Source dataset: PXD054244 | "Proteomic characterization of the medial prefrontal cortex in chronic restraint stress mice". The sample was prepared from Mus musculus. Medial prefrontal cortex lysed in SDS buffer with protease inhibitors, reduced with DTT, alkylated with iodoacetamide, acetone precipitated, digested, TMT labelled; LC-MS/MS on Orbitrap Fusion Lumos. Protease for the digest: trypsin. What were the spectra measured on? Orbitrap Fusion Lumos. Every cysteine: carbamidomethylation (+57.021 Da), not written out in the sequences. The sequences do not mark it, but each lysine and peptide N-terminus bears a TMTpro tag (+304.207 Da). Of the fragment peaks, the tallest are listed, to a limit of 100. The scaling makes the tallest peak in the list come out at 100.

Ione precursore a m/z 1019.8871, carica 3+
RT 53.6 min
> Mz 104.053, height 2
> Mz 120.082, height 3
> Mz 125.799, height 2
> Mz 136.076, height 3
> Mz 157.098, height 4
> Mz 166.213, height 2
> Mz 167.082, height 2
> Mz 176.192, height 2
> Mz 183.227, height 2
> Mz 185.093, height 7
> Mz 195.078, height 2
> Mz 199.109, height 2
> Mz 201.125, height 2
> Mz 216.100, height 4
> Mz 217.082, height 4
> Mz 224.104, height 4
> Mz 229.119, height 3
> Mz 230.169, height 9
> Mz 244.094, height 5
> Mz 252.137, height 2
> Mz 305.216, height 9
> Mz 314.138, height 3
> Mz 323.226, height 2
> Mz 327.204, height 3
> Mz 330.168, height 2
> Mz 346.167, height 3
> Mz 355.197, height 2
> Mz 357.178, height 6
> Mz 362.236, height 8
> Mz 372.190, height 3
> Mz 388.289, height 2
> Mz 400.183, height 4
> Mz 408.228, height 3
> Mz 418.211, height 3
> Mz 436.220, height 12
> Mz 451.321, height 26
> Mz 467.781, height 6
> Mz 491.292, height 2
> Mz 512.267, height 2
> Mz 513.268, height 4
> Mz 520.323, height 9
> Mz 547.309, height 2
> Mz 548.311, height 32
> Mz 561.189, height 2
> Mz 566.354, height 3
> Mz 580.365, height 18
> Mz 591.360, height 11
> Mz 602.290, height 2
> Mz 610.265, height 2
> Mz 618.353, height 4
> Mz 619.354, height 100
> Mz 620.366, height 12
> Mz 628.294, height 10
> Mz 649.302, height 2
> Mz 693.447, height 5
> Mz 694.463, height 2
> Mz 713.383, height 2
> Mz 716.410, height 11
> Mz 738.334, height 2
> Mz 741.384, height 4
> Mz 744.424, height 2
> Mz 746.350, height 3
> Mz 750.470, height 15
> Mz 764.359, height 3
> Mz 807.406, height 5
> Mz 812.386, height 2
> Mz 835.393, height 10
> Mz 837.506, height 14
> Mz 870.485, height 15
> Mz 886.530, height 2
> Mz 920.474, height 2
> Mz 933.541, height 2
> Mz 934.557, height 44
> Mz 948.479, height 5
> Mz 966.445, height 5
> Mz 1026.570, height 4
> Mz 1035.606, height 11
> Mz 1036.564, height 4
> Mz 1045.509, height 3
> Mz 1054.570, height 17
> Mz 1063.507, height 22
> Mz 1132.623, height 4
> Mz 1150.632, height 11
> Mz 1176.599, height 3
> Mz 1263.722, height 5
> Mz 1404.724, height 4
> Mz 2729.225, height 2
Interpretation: GWAPPGPSPSSGALDLLDTPSGLEK (firm, 99%)
Modifications: only the fixed ones; Calculated mass: 3056.6316 Da; Bond coverage: 15 of 24; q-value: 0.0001; Protein match: Zinc finger MYM-type protein 3 (Zmym3, Q9JLM4); Residues: 44-68; Order taken from the database: P5-G6, P7-S8, P9-L16
Assignments: internal PS-CO at 157.10, internal PS-H2O at 167.08, internal PS at 185.09, internal TP at 199.11, internal LD-CO at 201.13, internal SGA at 216.10, internal DT at 217.08, internal LD at 229.12, internal PPG at 252.14, tag ion at 305.22, internal DTP at 314.14, internal LDT at 330.17, internal PSGL at 355.20, internal GALD at 357.18, b(1)+ at 362.24, internal PSSGA at 400.18, internal PPGPS at 436.22, y(1)+ at 451.32, y(6)++ at 467.78, internal PSSGAL at 513.27, a(2)+ at 520.32, b(2)+ at 548.31, y(2)+ at 580.37, a(3)+ at 591.36, b(3)+ at 619.35, y(3)+ at 693.45, b(4)+ at 716.41, y(4)+ at 750.47, y(5)+ at 837.51, b(6)+ at 870.49, y(6)+ at 934.56, a(8)+ at 1026.57, y(7)+ at 1035.61, b(8)-H2O+ at 1036.56, b(8)+ at 1054.57, y(8)-H2O+ at 1132.62, y(8)+ at 1150.63, y(9)+ at 1263.72